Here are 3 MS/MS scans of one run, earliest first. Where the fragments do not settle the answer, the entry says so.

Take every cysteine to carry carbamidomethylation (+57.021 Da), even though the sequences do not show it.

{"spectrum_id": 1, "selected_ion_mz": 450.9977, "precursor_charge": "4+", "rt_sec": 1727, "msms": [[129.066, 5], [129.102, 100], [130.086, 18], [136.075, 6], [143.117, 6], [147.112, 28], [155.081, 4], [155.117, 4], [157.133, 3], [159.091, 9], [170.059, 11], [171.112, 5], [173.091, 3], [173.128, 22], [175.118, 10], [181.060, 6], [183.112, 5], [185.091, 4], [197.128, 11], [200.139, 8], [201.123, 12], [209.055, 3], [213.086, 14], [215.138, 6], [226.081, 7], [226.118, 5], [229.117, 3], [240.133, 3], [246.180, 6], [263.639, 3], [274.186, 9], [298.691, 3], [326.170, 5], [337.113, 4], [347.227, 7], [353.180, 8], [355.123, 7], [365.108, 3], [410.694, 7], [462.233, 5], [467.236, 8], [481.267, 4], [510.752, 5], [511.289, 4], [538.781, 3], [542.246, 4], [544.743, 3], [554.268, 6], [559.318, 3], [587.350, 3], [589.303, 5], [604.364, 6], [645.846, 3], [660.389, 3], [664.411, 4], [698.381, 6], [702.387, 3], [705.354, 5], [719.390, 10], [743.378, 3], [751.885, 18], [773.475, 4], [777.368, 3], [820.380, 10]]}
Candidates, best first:
  VAKPDITDNKDGTVTVK: very high, 99%
Monoisotopic mass: 1799.9629 Da
Mass error: -0.7 ppm
Protein: Filamin A (flna, A0A671TIY6)
Neutral mass: 1799.962 Da
Order taken from the database: V1-A2, P4-D5, N9-K10, G12-V14
Peak assignments:
129.10	y1-18
130.09	y1-17
143.12	a2
147.11	y1
171.11	b2
215.14	y4-17^2
246.18	y2
326.17	int(PDI)
347.23	y3
481.27	y9^2
511.29	b5
538.78	y10^2
542.25	int(PDITD)
589.30	y11^2
604.36	y6
645.85	y12^2
719.39	y7
743.38	y14-17^2
751.89	y14^2

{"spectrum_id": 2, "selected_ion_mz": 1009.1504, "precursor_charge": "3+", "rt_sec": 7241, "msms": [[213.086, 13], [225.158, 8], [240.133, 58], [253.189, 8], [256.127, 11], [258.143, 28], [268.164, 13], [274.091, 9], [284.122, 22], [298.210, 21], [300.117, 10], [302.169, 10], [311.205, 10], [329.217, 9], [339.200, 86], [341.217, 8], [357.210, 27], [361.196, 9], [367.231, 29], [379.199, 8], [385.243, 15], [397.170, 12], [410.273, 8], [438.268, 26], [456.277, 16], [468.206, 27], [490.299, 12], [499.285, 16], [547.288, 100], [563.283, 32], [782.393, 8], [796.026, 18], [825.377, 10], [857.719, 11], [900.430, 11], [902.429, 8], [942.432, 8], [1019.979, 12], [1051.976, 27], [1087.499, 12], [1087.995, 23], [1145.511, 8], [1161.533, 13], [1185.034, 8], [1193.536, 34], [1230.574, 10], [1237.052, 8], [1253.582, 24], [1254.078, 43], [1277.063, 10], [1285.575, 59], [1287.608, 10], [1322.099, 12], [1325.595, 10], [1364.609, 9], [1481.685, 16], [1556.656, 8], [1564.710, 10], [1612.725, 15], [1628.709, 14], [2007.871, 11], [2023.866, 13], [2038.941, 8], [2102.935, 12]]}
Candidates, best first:
  VVVSAPSPDAPM[Oxidation]FVMGVNEEKYDPATMK: low, 60%
  VVVSAPSPDAPMFVM[Oxidation]GVNEEKYDPATMK: very low, 25%
Protein: Glyceraldehyde-3-phosphate dehydrogenase (GAPDHS, A0A671WFH9)
Neutral mass: 3024.429 Da
Peak assignments (best match):
240.13	int(VSA-18)
256.13	int(SAP)
258.14	int(VSA)
284.12	int(PDA)
298.21	b3
300.12	int(SPD)
357.21	int(VVSA)
367.23	b4-18
379.20	y3
385.24	b4
397.17	int(PSPD)
438.27	b5-18
456.28	b5
468.21	int(PSPDA)
547.29	y5
825.38	y7
1019.98	y18-64^2
1051.98	y18^2
1087.50	y19^2
1088.00	y19^2+i
1161.53	y21-64^2
1193.54	y21^2
1237.05	y22^2
1253.58	y23-64^2
1254.08	y23-64^2+i
1277.06	y23-17^2
1285.58	y23^2
1325.60	y11
1364.61	y25^2
1481.69	y13
1612.73	y14
2038.94	y18-64
2102.94	y18

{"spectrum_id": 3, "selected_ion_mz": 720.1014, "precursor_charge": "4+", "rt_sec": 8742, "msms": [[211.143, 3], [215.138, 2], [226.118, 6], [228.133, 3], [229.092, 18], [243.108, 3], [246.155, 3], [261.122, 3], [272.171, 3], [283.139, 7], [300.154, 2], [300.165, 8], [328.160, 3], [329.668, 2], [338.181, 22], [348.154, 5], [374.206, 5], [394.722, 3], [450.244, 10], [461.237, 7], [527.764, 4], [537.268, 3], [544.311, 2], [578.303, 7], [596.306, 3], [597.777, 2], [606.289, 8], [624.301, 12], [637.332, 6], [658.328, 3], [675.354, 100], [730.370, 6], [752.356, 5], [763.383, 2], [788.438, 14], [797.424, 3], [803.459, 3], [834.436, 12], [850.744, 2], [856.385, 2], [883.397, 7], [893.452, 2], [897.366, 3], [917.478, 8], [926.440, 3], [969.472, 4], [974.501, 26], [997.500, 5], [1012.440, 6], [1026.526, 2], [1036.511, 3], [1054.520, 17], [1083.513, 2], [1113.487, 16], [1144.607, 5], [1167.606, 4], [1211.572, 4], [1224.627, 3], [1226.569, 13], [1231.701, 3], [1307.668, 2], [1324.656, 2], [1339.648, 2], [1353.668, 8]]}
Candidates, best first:
  GGNVGDGGGAADRVINQILTEMDGMSSKK: high, 90%
Monoisotopic mass: 2876.3757 Da
Mass error: +0.3 ppm
Protein: Transitional endoplasmic reticulum ATPase (VCP, A0A671VWG5)
Neutral mass: 2876.376 Da
Order taken from the database: G1-N3, G5-Q17, G24-K29
Peak assignments:
229.09	b3
243.11	int(GGGA)
300.17	a4
328.16	b4
637.33	y6
752.36	y7
850.74	y25^3
883.40	y8
1012.44	y9
1113.49	y10
1226.57	y11
1339.65	y12

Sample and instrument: Sample: Sparus aurata. Recorded for this sample: material: skin mucus; treatment: hypoxia. Proteins were subjected to digestion with trypsin. Data acquired on Q Exactive.